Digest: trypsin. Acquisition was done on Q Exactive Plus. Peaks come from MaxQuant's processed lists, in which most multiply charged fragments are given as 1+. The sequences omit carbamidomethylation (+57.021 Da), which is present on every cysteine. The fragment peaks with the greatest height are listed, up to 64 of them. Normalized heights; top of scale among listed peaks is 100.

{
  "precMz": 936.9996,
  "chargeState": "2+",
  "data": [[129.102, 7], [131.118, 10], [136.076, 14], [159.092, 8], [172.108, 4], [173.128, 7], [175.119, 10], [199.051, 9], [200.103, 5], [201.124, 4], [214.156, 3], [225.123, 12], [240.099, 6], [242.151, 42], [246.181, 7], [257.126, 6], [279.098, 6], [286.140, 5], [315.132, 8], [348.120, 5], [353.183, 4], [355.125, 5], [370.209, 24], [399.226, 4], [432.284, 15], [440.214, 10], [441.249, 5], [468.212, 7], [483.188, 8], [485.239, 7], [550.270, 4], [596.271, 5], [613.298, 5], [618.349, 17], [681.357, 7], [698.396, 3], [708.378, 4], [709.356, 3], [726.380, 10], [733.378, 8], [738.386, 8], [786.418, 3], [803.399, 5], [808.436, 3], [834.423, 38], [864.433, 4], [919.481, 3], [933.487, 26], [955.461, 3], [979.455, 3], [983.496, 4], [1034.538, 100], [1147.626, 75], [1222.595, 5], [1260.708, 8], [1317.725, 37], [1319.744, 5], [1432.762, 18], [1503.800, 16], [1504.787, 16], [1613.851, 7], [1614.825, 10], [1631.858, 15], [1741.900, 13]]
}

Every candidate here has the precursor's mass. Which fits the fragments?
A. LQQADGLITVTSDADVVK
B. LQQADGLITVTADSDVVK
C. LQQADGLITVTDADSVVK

C, i.e. LQQADGLITVTDADSVVK. How many b and y ions does each candidate match? 16 for A, 16 for B and 18 for C.

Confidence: 0.99
Peaks accounted for: {"129.102": "y1-H2O+", "172.108": "internal QA-CO", "173.128": "internal TV-CO", "200.103": "internal QA", "201.124": "internal TV", "214.156": "a2+", "225.123": "b2-NH3+", "242.151": "b2+", "246.181": "y2+", "257.126": "internal QQ", "286.140": "internal DGL", "315.132": "internal QAD", "353.183": "b3-NH3+", "370.209": "b3+", "399.226": "internal DGLI", "432.284": "y4+", "441.249": "b4+", "596.271": "b6-NH3+", "613.298": "b6+", "618.349": "y6+", "698.396": "a7+", "708.378": "b7-H2O+", "709.356": "b7-NH3+", "726.380": "b7+", "733.378": "y7+", "834.423": "y8+", "933.487": "y9+", "1034.538": "y10+", "1147.626": "y11+", "1260.708": "y12+", "1317.725": "y13+", "1432.762": "y14+", "1503.800": "y15+", "1504.787": "y15+ isotope", "1613.851": "y16-H2O+", "1614.825": "y16-NH3+", "1631.858": "y16+", "1741.900": "y17-H2O+"}